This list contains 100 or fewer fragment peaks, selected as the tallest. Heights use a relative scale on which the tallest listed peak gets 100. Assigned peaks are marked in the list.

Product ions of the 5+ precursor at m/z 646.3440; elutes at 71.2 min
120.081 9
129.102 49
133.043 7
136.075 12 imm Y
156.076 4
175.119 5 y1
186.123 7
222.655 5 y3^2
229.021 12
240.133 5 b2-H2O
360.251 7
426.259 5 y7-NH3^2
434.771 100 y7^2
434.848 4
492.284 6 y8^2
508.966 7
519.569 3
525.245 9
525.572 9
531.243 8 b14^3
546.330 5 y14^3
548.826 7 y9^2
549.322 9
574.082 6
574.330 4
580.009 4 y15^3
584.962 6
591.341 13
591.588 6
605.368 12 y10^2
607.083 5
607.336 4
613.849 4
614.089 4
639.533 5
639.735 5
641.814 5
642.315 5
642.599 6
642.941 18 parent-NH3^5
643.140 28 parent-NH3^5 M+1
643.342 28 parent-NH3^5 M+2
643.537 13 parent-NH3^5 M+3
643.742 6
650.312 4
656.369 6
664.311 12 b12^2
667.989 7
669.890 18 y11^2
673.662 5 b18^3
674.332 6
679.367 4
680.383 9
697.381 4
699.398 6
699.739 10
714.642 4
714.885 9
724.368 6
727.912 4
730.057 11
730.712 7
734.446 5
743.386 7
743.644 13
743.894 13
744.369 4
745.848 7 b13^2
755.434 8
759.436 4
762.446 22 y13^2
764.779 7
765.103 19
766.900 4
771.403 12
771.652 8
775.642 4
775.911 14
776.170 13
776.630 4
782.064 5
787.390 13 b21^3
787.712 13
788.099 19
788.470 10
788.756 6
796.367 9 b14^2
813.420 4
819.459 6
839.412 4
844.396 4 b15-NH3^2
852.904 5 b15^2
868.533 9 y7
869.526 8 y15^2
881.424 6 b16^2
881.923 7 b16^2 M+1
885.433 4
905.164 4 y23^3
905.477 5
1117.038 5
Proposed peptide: KEDAANNYARGHYTIGKEIIDPVLDRIR [0.90]
Theoretical neutral mass: 3226.6847 Da; Error: -0.3 ppm; Share of listed intensity explained: 42%; Bond coverage: 13 of 27; Taxon: Homo sapiens; Observed mass: 3226.684 Da; Residues the ladder does not order: K1-A5, N6-H12, P22-D25, R26-I27

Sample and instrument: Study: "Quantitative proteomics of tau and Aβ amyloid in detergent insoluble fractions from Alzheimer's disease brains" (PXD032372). The sample was obtained from Homo sapiens. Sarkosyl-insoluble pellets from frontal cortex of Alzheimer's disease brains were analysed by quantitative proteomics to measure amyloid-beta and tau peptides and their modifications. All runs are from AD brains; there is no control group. Recorded for this sample: material: frontal cortex; clinical group: Alzheimer's disease. Digested with Lys-N. The mass spectrometer used was Orbitrap Eclipse, with HCD as the fragmentation method.